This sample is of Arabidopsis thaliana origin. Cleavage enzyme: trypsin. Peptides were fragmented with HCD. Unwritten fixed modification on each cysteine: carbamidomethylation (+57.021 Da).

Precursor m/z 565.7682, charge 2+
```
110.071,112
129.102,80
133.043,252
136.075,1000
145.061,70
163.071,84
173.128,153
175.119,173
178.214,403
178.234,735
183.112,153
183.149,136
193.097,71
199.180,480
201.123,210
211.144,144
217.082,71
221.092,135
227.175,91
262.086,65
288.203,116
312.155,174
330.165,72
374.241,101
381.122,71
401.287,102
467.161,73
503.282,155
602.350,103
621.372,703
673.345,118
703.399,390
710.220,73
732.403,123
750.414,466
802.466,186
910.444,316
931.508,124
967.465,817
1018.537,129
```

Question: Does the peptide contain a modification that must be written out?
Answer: No.

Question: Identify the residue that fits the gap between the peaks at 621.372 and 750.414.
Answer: The spacing of 129.042 matches glutamate (E), whose residue mass is 129.043.

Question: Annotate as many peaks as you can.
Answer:
175.119 y1
288.203 y2
401.287 y3
621.372 y5
750.414 y6
910.444 y7
967.465 y8
221.092 b2
381.122 b3
732.403 y6-H2O
193.097 a2
199.180 internal-IL-CO
227.175 internal-IL
133.043 imm(C(cam))
136.075 imm(Y)

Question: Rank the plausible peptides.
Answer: YGCEGYILR
Match confidence: secure
Runners-up: -
Likely also present: LSEVTVENLK (2+), giving b2 201.123, b3 330.165, y3 374.241, y4 503.282, y5 602.350, y6 703.399, y7 802.466, y8 931.508, y9 1018.537